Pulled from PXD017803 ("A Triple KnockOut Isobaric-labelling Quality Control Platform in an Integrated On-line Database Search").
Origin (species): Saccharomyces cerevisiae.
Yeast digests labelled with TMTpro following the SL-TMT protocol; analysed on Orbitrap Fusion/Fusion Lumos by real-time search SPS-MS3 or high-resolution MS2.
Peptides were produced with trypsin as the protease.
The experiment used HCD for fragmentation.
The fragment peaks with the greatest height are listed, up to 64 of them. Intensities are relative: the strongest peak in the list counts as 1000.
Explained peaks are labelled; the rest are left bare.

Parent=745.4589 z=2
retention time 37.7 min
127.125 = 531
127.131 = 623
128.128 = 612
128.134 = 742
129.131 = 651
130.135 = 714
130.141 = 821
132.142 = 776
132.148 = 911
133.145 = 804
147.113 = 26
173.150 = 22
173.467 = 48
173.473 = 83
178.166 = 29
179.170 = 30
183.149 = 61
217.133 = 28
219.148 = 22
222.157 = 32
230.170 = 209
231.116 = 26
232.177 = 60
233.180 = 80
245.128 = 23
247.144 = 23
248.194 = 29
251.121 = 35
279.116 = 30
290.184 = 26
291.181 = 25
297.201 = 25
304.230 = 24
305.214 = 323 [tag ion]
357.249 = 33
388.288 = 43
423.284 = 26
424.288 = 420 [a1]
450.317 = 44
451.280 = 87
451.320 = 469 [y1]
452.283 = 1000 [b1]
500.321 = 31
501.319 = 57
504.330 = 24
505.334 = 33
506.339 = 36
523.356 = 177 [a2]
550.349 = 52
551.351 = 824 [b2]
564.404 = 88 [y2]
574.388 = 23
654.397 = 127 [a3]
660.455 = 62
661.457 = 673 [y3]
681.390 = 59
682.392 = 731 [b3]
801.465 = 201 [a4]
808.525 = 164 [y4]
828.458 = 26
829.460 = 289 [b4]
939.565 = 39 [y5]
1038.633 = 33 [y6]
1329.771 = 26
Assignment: [iTRAQ8plex]-FVMFPIK[iTRAQ8plex]
Probability correct: 99%
Competing matches: -
PTMs: an iTRAQ 8-plex tag on the N-terminus and an iTRAQ 8-plex tag on K7; Chemical formula: C59[13C]14H116N14[15N]2O14S; Monoisotopic mass: 1488.8988 Da; Bond coverage: 6 of 6; Protein: Ribonucleoside-diphosphate reductase small chain 2 (RNR4, P49723); Order not fixed by the main ion series: none